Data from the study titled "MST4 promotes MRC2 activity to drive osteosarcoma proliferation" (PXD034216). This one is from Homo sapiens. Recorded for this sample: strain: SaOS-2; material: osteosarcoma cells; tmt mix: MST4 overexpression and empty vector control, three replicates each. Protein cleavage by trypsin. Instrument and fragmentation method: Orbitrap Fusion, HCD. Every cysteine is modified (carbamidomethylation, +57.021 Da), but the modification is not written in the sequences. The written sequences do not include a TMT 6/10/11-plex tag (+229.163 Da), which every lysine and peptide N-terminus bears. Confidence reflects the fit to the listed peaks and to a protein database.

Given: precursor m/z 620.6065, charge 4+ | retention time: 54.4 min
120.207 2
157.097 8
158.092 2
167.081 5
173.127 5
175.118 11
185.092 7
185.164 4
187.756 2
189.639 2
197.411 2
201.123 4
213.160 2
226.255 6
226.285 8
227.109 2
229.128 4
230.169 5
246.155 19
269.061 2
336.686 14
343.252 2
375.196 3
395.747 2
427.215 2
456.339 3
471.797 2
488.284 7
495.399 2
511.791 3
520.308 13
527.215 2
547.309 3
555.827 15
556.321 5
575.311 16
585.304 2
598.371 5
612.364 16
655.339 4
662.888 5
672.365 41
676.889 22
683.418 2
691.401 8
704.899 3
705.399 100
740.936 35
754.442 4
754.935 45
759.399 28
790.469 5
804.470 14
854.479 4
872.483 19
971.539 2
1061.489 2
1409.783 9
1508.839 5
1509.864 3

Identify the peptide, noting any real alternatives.
LLSRPQDALEGVVLSPSLEAR (confident)

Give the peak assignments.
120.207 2 ?
157.097 8 internal-GV
158.092 2 y1-NH3
167.081 5 internal-SP-H2O
173.127 5 internal-LS-CO
175.118 11 y1
185.092 7 internal-SP
185.164 4 internal-VL-CO
187.756 2 ?
189.639 2 ?
197.411 2 ?
201.123 4 internal-LS
213.160 2 internal-VL
226.255 6 ?
226.285 8 ?
227.109 2 ?
229.128 4 y2-NH3
230.169 5 whole tag
246.155 19 y2
269.061 2 ?
336.686 14 y6++
343.252 2 b1
375.196 3 y3
395.747 2 ?
427.215 2 internal-PSLE
456.339 3 b2
471.797 2 ?
488.284 7 y4
495.399 2 ?
511.791 3 b7-NH3++
520.308 13 b7++
527.215 2 ?
547.309 3 b8-NH3++
555.827 15 b8++
556.321 5 ?
575.311 16 y5
585.304 2 ?
598.371 5 ?
612.364 16 b9++
655.339 4 y6-NH3
662.888 5 ?
672.365 41 y6
676.889 22 b10++
683.418 2 ?
691.401 8 ?
704.899 3 ?
705.399 100 b11++
740.936 35 ?
754.442 4 ?
754.935 45 b12++
759.399 28 y7
790.469 5 ?
804.470 14 b13++
854.479 4 y8-H2O
872.483 19 y8
971.539 2 y9
1061.489 2 ?
1409.783 9 b11
1508.839 5 b12
1509.864 3 ?